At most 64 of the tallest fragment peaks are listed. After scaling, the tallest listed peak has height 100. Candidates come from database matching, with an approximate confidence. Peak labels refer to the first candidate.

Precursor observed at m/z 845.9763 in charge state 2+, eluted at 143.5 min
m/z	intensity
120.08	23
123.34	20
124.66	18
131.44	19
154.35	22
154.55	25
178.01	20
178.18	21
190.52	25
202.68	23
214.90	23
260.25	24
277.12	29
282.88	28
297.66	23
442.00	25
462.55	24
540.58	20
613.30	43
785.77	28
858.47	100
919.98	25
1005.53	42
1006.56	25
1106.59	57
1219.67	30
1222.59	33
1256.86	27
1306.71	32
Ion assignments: 858.47 = y8, 1005.53 = y9 +F, 1106.59 = y10 +T, 1219.67 = y11 +L, 1306.71 = y12 +S, 613.30 = int(PGMVLD), 120.08 = F immonium
Top candidate: GLITSLTFPGMVLDVK (confidence 90%)
Modified residues: none
Chemical formula: C78H131N17O22S
Mass error: +0.3 ppm
Matched intensity: 38%
Cleavages seen: 5 of 15
Protein's organism: Sparus aurata
Precursor neutral mass: 1689.938 Da

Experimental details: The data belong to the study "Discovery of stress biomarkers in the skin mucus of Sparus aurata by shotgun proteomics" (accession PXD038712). The sample is from Sparus aurata. Sample conditions: material: skin mucus; treatment: hypoxia. enzyme=trypsin. Instrument | Q Exactive.